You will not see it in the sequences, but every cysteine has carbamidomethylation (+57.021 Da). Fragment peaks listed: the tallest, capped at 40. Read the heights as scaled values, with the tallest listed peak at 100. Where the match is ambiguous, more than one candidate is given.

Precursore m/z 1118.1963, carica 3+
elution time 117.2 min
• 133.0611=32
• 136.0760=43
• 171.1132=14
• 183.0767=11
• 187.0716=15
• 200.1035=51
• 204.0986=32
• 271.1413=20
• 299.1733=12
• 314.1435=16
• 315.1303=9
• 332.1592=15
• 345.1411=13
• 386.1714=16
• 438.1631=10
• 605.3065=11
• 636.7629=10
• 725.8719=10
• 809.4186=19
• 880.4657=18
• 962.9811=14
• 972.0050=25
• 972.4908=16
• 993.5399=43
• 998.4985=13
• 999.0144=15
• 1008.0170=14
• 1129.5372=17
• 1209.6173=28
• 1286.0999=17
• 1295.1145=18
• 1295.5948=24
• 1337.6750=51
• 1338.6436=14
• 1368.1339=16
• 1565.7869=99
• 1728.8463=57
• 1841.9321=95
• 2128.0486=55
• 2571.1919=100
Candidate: KVDLDTHAITDQIDYLTADEEDSYVVAQAN
Confidence: 0.99
Modifications: none
Formula: C144H222N36O56
Share of listed intensity explained: 82%
From protein: DNA-directed RNA polymerase subunit beta (rpoB, Q932F8)
Residues: 548-577
Taxon: Staphylococcus aureus
Specificity: one end was not made by the enzyme
Order not shown by the fragments: K1-H7, T10-D11, I13-D14, A18-E20, E21-S23, Y24-A27
Peak identities: 133.0611 (y(1)+ +N), 204.0986 (y(2)+ +A), 332.1592 (y(3)+ +Q), 809.4186 (b(7)+), 880.4657 (b(8)+ +A), 993.5399 (b(9)+ +I), 1209.6173 (b(11)+ +TD), 605.3065 (b(11)++), 1337.6750 (b(12)+ +Q), 1565.7869 (b(14)+ +ID), 1728.8463 (b(15)+ +Y), 1841.9321 (b(16)+ +L), 972.0050 (b(17)++ +T), 1129.5372 (b(20)++ +ADE), 1295.1145 (b(23)++ +EDS), 187.0716 (y(2)-NH3+), 315.1303 (y(3)-NH3+), 386.1714 (y(4)-NH3+), 962.9811 (b(17)-H2O++), 998.4985 (b(18)-H2O++), 2571.1919 (b(23)-H2O+), 1286.0999 (b(23)-H2O++), 1368.1339 (b(24)-NH3++), 171.1132 (int. VA), 200.1035 (int. AQ), 271.1413 (int. AQA), 299.1733 (int. VAQ), 345.1411 (int. TDQ), 136.0760 (immonium Y)

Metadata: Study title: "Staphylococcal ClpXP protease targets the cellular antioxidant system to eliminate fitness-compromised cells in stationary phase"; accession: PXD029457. organism=Staphylococcus aureus. Protein digestion was performed with trypsin. Data acquired on Orbitrap Fusion Lumos.